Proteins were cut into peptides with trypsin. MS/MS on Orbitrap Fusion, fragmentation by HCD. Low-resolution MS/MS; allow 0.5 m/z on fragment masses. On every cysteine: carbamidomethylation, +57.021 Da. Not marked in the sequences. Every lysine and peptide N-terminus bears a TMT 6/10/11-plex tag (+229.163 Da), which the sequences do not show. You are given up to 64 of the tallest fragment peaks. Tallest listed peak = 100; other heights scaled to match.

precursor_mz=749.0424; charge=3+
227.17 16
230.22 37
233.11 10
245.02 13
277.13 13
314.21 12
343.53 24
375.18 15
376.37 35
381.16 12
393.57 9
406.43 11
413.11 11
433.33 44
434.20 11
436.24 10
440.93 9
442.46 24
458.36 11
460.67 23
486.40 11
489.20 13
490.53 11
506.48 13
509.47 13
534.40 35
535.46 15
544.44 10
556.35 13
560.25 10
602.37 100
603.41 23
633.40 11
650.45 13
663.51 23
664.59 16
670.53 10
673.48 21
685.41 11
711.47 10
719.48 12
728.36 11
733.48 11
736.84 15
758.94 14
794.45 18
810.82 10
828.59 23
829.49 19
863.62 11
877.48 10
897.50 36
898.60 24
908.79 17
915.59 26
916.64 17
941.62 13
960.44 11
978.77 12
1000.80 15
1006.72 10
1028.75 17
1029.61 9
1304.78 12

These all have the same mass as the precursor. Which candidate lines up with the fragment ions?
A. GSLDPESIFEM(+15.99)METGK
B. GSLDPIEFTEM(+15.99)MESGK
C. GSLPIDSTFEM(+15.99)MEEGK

GSLDPESIFEM(+15.99)METGK, candidate A. Matching b and y ions: 11 for A, 5 for B and 4 for C.

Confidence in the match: very likely
Could also be: GSLDPESIFEMM(+15.99)ETGK - long shot
Annotation (top candidate):
- y1, 376.37
- y2, 433.33
- y3, 534.40
- y4, 663.51
- y5, 794.45
- y6, 941.62
- b4, 602.37
- b6, 828.59
- b7, 915.59
- b8, 1028.75
- b10, 1304.78
- b7-H2O, 897.50
- y2+i, 434.20
- y3+i, 535.46
- b4+i, 603.41
- b7-H2O+i, 898.60
- b7+i, 916.64
- b8+i, 1029.61